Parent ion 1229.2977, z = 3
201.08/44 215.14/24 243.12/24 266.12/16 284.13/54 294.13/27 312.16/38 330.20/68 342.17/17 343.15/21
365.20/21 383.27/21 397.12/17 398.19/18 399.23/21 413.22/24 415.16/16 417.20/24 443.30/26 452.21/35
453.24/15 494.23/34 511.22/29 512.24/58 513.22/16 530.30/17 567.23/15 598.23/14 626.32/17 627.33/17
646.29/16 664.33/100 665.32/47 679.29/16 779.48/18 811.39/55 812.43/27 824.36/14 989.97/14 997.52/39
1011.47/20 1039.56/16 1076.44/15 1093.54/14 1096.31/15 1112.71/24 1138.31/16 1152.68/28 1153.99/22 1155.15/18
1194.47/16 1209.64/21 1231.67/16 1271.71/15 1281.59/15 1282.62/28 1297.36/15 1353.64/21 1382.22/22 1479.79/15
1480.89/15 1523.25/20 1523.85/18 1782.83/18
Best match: TVELSIPADPANLDSEAKIIQQAGQVWFPDSAFK
Confidence: 0.99
Monoisotopic mass: 3684.8675 Da | Error: +1.0 ppm | Intensity explained: 49% | Bonds covered: 15 of 33 | Protein: Acetyl-CoA carboxylase 1 (ACACA, Q13085) | Protein's organism: Homo sapiens
Fragment matches: 294.13 (y(2)) | 365.20 (y(3)) | 452.21 (y(4)) | 567.23 (y(5)) | 284.13 (y(5) 2+) | 664.33 (y(6)) | 811.39 (y(7)) | 997.52 (y(8)) | 1281.59 (y(11)) | 201.08 (b(2)) | 330.20 (b(3)) | 443.30 (b(4)) | 530.30 (b(5)) | 1523.85 (b(15)) | 1039.56 (b(20) 2+) | 1231.67 (b(24) 2+) | 646.29 (y(6)-H2O) | 312.16 (b(3)-H2O) | 512.24 (b(5)-H2O or b(10) 2+) | 453.24 (y(4) M+1) | 665.32 (y(6) M+1) | 812.43 (y(7) M+1)

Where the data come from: The biological material was derived from Homo sapiens. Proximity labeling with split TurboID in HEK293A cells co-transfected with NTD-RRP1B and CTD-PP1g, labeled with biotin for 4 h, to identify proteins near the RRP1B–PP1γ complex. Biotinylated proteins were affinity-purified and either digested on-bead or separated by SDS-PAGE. Sample conditions: strain: HEK293A; material: cells; genotype: co-transfected NTD-RRP1B and CTD-PP1g split TurboID; treatment: biotin labeling; time: 4 h biotin labeling; extract: streptavidin affinity purification, on-bead digestion. The protease used was trypsin. MS2 spectra: HCD, acquired on LTQ Orbitrap. The fragment scans are low resolution (about ±0.5 m/z).